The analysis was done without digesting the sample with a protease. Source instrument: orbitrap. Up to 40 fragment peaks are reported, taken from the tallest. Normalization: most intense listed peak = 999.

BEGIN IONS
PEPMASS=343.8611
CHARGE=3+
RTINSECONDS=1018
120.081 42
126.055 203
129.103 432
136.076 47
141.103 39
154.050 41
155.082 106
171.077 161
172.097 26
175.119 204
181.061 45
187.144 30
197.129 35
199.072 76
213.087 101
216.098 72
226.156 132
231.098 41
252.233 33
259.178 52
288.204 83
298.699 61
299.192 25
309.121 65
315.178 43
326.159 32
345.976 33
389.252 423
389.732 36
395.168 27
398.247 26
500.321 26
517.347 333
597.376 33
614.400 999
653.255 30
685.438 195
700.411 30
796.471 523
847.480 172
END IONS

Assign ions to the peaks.
y1 +R at 175.119, y2 +I at 288.204, y3 +T at 389.252, y4 +K at 517.347, y4²⁺ at 259.178, y5 +P at 614.400, y6 +A at 685.438, y4-NH3 at 500.321, y5-NH3 at 597.376, y5-H2O²⁺ at 298.699, y5-NH3²⁺ at 299.192, y7-NH3 at 796.471, y7-H2O²⁺ at 398.247, b2-H2O at 199.072, SQ internal at 216.098, PK internal at 226.156

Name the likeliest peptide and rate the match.
ESQAPKTIR, probability 99%

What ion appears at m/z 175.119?
m/z 175.119: y1, the last residue (R), charge 1+.

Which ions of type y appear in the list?
y1, y2, y3, y4, y5 and y6.